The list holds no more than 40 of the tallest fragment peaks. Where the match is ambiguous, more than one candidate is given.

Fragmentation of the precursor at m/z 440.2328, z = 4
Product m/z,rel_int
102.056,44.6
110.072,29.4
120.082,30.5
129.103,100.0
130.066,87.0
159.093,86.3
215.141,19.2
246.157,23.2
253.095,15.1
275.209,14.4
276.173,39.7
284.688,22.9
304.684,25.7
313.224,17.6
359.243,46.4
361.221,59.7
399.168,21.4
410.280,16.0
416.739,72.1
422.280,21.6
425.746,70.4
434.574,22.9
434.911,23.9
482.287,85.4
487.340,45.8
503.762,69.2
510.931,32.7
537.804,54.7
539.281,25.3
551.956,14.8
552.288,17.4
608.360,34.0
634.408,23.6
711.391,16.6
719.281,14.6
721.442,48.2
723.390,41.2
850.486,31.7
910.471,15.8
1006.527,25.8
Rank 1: NIHDWEIESFKLAR
Estimated confidence: 0.99
Modified residues: none; Matched intensity: 57%; Bonds covered: 8 of 13; Source protein: Phosphoenolpyruvate synthase (C3Y92_12885, A0A4P6HLI7); Stretches of unproven order: N1-I2, H3-E6, A13-R14
Ions assigned:
immonium E 102.056
immonium H 110.072
immonium F 120.082
immonium W 159.093
y2 246.157
internal HD 253.095
internal FK 276.173
internal KLA 313.224
y3 359.243
y6^2 361.221
y7-H2O^2 416.739
y7^2 425.746
y8^2 482.287
y4 487.340
y12^3 510.931
y9-H2O^2 537.804
y5 634.408
y6 721.442
y7 850.486

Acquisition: Sample conditions: material: cells; genotype: wild type; treatment: electron donor: methanol; dose: 20 mM; medium: sulfate basal medium with cobalt and vitamin B12; time: mid-exponential phase. Digestion enzyme: trypsin. Acquired on Orbitrap Exploris 480 with HCD.